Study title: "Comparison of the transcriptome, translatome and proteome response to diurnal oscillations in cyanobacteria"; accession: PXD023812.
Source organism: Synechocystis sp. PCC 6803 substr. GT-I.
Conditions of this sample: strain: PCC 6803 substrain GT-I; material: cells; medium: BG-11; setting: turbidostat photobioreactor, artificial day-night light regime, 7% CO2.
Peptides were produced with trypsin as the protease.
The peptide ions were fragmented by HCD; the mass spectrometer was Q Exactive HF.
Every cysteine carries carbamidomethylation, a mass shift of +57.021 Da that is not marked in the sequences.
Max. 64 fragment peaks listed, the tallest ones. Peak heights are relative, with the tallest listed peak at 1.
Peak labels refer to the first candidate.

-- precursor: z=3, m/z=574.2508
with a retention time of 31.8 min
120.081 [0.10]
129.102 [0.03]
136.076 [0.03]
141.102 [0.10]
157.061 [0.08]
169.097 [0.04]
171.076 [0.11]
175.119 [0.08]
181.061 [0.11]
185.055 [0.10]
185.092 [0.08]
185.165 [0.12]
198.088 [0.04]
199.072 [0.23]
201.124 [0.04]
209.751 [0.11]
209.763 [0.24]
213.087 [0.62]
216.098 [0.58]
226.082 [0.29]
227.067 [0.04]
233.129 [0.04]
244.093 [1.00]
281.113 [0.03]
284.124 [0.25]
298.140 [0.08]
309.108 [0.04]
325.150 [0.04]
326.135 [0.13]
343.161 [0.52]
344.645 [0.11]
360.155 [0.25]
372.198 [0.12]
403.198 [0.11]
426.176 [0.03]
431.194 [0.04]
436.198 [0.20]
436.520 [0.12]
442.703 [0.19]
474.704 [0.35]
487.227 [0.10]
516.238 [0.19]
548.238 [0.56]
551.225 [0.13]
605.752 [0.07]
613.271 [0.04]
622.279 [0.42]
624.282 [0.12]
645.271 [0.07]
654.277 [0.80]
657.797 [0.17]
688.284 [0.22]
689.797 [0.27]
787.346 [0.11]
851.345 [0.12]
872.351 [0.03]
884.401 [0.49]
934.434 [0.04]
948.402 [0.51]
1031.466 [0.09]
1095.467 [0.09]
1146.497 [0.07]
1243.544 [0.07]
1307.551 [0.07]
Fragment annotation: 175.119 -> y1, 436.198 -> y4, 551.225 -> y5, 688.284 -> y6, 344.645 -> y6^2+, 851.345 -> y7, 426.176 -> y7^2+, 948.402 -> y8, 474.704 -> y8^2+, 1095.467 -> y9, 548.238 -> y9^2+, 605.752 -> y10^2+, 1307.551 -> y11, 654.277 -> y11^2+, 689.797 -> y12^2+, 244.093 -> b2, 343.161 -> b3, 372.198 -> y4-CH4SO, 487.227 -> y5-CH4SO, 624.282 -> y6-CH4SO, 787.346 -> y7-CH4SO, 884.401 -> y8-CH4SO, 442.703 -> y8-CH4SO^2+, 1031.466 -> y9-CH4SO, 516.238 -> y9-CH4SO^2+, 1146.497 -> y10-CH4SO, 1243.544 -> y11-CH4SO, 622.279 -> y11-CH4SO^2+, 645.271 -> y11-H2O^2+, 657.797 -> y12-CH4SO^2+, 226.082 -> b2-H2O, 227.067 -> b2-NH3, 325.150 -> b3-H2O, 326.135 -> b3-NH3, 216.098 -> a2, 141.102 -> int AP-CO, 169.097 -> int AP, 185.092 -> int PD-CO, 213.087 -> int PD, 284.124 -> int APD, 360.155 -> int PDF, 431.194 -> int APDF, 120.081 -> imm F, 136.076 -> imm Y
First choice: NEVAPDFPYHDGGM[+15.9949]R (prob. 99%)
Elemental formula: C74H105N21O25S; Source protein: Sll1785 protein (sll1785, P73600); Residues: 168-182; Taxon: Synechocystis sp.; Measured neutral mass: 1719.731 Da